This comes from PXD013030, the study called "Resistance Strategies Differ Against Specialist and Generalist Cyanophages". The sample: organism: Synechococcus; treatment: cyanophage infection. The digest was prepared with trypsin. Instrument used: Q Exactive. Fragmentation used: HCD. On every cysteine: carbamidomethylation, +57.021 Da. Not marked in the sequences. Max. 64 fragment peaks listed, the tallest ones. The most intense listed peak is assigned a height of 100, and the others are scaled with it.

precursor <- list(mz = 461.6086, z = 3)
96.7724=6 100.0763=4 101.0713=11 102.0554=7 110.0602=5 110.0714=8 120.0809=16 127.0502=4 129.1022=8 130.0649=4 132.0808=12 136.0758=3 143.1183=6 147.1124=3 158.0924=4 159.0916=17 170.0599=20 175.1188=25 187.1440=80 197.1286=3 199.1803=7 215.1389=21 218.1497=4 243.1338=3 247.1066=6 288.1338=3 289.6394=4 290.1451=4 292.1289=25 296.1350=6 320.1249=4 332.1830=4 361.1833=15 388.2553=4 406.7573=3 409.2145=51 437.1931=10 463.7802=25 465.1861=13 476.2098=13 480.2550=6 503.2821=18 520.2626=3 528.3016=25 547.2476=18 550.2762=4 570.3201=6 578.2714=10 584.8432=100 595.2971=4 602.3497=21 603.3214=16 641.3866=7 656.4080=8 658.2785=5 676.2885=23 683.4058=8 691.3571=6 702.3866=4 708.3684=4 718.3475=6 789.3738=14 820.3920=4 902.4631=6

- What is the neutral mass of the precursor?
  Take the m/z, subtract 1.00728, multiply what remains by 3, and you get 1381.804 Da.

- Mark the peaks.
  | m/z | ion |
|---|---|
| 175.1188 | y1 |
| 656.4080 | y6 |
| 406.7573 | y7++ |
| 463.7802 | y8++ |
| 528.3016 | y9++ |
| 584.8432 | y10++ |
| 641.3866 | y11++ |
| 215.1389 | b2 |
| 158.0924 | y1-NH3 |
| 197.1286 | b2-H2O |
| 187.1440 | a2 |
| 102.0554 | immonium E |

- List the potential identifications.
  TLLENRPVTALR
ID confidence: very high, 99%
Lower-ranked matches: n/a

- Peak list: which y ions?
  y1, y6, y7, y8, y9, y10 and y11.

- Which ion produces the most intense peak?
  At m/z 584.8432: y10++, corresponding to the last 10 residues (LENRPVTALR), charge 2+.